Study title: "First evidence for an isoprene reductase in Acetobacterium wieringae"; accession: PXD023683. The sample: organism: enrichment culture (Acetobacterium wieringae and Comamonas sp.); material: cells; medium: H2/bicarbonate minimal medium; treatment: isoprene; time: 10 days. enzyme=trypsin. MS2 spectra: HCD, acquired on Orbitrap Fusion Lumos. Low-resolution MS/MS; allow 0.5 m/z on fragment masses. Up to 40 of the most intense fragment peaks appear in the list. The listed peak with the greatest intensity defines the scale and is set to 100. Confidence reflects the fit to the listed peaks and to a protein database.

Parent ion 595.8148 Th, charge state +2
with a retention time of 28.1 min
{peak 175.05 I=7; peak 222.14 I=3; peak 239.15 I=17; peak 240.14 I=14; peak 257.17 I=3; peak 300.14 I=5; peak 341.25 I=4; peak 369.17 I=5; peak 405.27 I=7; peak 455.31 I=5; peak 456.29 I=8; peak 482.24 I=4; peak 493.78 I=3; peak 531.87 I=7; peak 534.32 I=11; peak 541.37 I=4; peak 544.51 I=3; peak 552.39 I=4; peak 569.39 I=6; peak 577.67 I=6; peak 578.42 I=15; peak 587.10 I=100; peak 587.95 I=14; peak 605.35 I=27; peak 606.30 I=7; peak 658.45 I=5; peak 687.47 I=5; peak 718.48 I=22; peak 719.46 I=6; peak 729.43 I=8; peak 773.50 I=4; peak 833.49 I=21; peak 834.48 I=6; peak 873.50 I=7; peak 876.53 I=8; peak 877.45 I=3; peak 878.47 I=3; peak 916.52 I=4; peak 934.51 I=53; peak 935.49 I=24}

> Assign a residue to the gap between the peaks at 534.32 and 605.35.
The gap comes to 71.03. The residue that fits is alanine (A), residue mass 71.04.

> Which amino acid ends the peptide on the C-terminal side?
It is arginine (R).

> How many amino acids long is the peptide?
10 residues long.

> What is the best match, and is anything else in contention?
#1 QKTDLAEMVR, probability 99%

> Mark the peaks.
y1 175.05, b2-H2O 239.15, b3-NH3 341.25, y3 405.27, b4-H2O 455.31, b4-NH3 456.29, y9^2+ 531.87, y4 534.32, b5-NH3 569.39, prec-H2O^2+ 587.10, y5 605.35, y5 isotope 606.30, y6 718.48, y6 isotope 719.46, y7 833.49, y7 isotope 834.48, y8-H2O 916.52, y8 934.51, y8 isotope 935.49

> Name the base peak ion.
The annotation at m/z 587.10 is prec-H2O^2+, which stands for the whole peptide after loss of water.